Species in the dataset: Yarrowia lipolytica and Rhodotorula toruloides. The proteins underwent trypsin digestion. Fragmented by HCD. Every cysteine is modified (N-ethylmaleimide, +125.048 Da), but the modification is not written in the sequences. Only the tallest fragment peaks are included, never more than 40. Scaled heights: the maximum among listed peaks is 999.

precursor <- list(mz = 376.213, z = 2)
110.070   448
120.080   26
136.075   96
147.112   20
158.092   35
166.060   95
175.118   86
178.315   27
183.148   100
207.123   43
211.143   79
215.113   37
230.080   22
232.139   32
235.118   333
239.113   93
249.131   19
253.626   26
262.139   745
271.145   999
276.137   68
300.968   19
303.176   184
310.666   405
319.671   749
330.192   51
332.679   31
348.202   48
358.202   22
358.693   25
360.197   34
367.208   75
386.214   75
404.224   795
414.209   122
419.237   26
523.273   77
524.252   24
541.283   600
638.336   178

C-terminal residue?
R (arginine).

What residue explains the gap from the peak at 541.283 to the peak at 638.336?
The gap comes to 97.053. The residue that fits is proline (P), residue mass 97.053.

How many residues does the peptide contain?
Residues: 7.

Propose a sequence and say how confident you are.
LPHTAGR, 0.90; alternatively IPHTAGR, 0.05
I/L variants: identical fragment masses.

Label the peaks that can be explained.
110.070: immonium H
158.092: y1-NH3
175.118: y1
183.148: a2
207.123: int(PH-CO)
211.143: b2
215.113: y2-NH3
232.139: y2
235.118: int(PH)
239.113: int(HT)
262.139: y5-H2O++
271.145: y5++
303.176: y3
310.666: y6-H2O++
319.671: y6++
330.192: b3-H2O
348.202: b3
367.208: parent-H2O++
386.214: y4-H2O
404.224: y4
523.273: y5-H2O
524.252: y5-NH3
541.283: y5
638.336: y6

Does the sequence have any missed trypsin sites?
No site was missed.

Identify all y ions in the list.
y1, y2, y3, y4, y5 and y6.